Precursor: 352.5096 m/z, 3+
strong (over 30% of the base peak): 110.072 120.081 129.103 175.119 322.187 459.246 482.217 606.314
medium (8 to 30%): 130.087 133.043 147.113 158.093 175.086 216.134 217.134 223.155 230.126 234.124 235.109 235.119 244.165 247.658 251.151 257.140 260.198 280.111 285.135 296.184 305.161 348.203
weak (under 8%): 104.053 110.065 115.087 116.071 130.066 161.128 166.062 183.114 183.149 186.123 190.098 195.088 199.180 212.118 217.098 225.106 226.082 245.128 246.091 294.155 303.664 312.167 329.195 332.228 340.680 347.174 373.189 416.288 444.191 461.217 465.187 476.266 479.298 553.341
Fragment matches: 175.119 y1 +R, 322.187 y2 +F, 482.217 y3 +C(cam), 216.134 b2 +SK, 347.174 b3 +M, 461.217 b4 +N, 158.093 y1-17, 305.161 y2-17, 465.187 y3-17, 444.191 b4-17, 104.053 Imm-M, 120.081 Imm-F, 133.043 Imm-C(cam)
Best candidate: SKMNIC(cam)FR
Match confidence: 99%
Molecular formula: C44H74N14O12S2
Theoretical neutral mass: 1054.5052 Da
Bond coverage: 6 of 7
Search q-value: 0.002
From protein: phosphoserine transaminase (ser-7, Q7RWH9)
Protein positions: 361-368
Protein's organism: Neurospora crassa
Residues whose order the peaks leave open: S1-K2

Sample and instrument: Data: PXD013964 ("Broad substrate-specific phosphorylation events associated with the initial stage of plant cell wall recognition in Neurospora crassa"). Species: Neurospora crassa. Recorded for this sample: strain: FGSC 2489; genotype: wild type; medium: Vogel's salts, pre-grown on 2% sucrose; treatment: D-galacturonic acid + L-rhamnose; dose: 1 mM each; time: 2 minute. Protease for the digest: trypsin. For these measurements the instrument was Q Exactive.